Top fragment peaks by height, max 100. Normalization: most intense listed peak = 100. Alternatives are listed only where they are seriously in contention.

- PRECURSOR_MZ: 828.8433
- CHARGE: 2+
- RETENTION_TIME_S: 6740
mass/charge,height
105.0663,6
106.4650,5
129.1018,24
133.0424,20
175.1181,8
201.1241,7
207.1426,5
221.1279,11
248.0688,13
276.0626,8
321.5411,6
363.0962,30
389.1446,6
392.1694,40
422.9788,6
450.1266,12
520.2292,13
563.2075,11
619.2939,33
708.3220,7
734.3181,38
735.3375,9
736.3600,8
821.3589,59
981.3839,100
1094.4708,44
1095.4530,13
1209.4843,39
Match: LSSC[+57.0215]DLC[+57.0215]SDVQGC[+57.0215]R
Est. probability: 99%
Precursor mass error: +1.1 ppm
Matched intensity: 83%
Cleavages seen: 10 of 13
Species: Homo sapiens
Residues whose order the peaks leave open: L1-S2, S3-C4, G12-C13
Fragment matches: 175.1181 is y1 | 392.1694 is y3 | 520.2292 is y4 | 619.2939 is y5 | 734.3181 is y6 | 821.3589 is y7 | 981.3839 is y8 | 1094.4708 is y9 | 1209.4843 is y10 | 201.1241 is b2 | 563.2075 is b5 | 248.0688 is SC[+57.0215] internal | 276.0626 is C[+57.0215]D internal | 363.0962 is SC[+57.0215]D internal | 389.1446 is C[+57.0215]DL internal | 450.1266 is SSC[+57.0215]D internal | 133.0424 is immonium C(cam)

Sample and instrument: The sample was obtained from Homo sapiens. Conditions of this sample: fraction: 09. Digestion enzyme: trypsin. Note that fragmentation was by HCD.